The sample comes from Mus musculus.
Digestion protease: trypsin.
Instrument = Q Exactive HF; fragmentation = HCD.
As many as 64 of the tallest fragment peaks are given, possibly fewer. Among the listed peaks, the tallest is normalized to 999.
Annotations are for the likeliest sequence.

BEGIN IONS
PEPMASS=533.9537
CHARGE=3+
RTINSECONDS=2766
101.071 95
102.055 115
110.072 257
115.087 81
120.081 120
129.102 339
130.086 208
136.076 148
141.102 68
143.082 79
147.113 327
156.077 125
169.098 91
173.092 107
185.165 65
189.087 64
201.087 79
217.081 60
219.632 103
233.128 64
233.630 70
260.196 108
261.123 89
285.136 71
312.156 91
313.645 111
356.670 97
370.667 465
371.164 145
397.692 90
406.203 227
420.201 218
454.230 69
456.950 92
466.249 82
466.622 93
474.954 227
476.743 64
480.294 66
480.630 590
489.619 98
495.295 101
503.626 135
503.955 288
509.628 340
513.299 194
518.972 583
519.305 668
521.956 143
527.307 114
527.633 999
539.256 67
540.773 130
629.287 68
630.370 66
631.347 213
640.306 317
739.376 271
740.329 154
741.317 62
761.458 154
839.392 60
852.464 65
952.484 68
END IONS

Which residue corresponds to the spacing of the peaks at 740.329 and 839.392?
That is a gap of 99.063, so it matches valine (V) (residue mass 99.068).

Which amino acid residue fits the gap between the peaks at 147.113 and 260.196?
The observed gap, 113.083, agrees with the residue mass of leucine or isoleucine (L/I), 113.084.

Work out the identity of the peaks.
ion	m/z
y1 +K	147.113
y2 +L	260.196
y6	761.458
b4	466.249
b4++	233.630
b5++ +C	285.136
b6++ +G	313.645
b7 +N	740.329
b7++	370.667
b8 +V	839.392
b8++	420.201
b9 +L	952.484
b9++	476.743
b10++ +Q	540.773
y1-H2O	129.102
y1-NH3	130.086
y5-NH3	631.347
immonium Q	101.071
immonium H	110.072
immonium Y	136.076

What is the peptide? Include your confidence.
ARTHCGNVLQPYLK
Conf.: 99%
Also possible: -